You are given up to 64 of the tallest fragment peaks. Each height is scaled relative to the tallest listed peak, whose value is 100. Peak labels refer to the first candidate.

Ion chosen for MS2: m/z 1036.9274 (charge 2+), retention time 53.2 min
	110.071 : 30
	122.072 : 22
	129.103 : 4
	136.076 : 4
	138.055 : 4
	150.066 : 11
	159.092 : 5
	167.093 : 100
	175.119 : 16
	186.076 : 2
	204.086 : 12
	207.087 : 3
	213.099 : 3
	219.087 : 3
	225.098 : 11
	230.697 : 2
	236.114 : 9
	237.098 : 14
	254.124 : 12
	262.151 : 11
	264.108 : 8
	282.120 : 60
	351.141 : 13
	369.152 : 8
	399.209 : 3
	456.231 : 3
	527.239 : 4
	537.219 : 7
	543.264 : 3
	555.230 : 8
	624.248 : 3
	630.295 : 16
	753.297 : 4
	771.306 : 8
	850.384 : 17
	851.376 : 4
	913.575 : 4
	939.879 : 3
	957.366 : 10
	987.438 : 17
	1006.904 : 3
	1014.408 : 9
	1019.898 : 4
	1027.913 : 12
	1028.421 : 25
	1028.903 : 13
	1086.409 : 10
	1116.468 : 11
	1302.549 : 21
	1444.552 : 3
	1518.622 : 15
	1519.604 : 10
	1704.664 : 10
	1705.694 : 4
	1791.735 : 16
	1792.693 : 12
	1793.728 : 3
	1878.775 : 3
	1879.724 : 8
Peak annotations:
* 175.12 = y1 +R
* 262.15 = y2 +S
* 399.21 = y3 +H
* 456.23 = y4 +G
* 543.26 = y5 +S
* 630.30 = y6 +S
* 850.38 = y8 +GY
* 987.44 = y9 +H
* 1116.47 = y10 +E
* 1302.55 = y12 +GE
* 1518.62 = y14 +SE
* 1791.74 = y16 +SW
* 1878.78 = y17 +S
* 939.88 = y17++
* 282.12 = b2 +(cam)-HS
* 369.15 = b3 +S
* 555.23 = b4 +W
* 771.31 = b6 +SE
* 957.37 = b8 +GE
* 1086.41 = b9 +E
* 264.11 = b2-H2O
* 351.14 = b3-H2O
* 537.22 = b4-H2O
* 624.25 = b5-H2O
* 753.30 = b6-H2O
* 167.09 = a1
* 254.12 = a2
* 527.24 = a4
* 1027.91 = precursor-H2O++
* 1028.42 = precursor-NH3++
* 207.09 = int. HS-H2O
* 225.10 = int. HS
* 110.07 = imm(H)
* 136.08 = imm(Y)
* 159.09 = imm(W)
Candidates, best first:
1. (cam)-HSSWSEGEEHGYSSGHSR (medium)
2. H(cam)SSWSEGEEHGYSSGHSR (very low)
Protein: Filaggrin-2 (FLG2, Q5D862)
Taxon: Homo sapiens

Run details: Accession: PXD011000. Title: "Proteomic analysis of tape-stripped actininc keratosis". Organism of origin: Homo sapiens. Tape-stripped stratum corneum; RapiGest extraction with sonication and heating, TCEP reduction, iodoacetamide alkylation, trypsin digestion, Oasis HLB desalting; label-free LC-MS/MS on Q Exactive. Experimental condition: material: skin stratum corneum (tape strip); clinical group: actinic keratosis lesion. Digestion enzyme: trypsin. Acquisition: HCD on Q Exactive.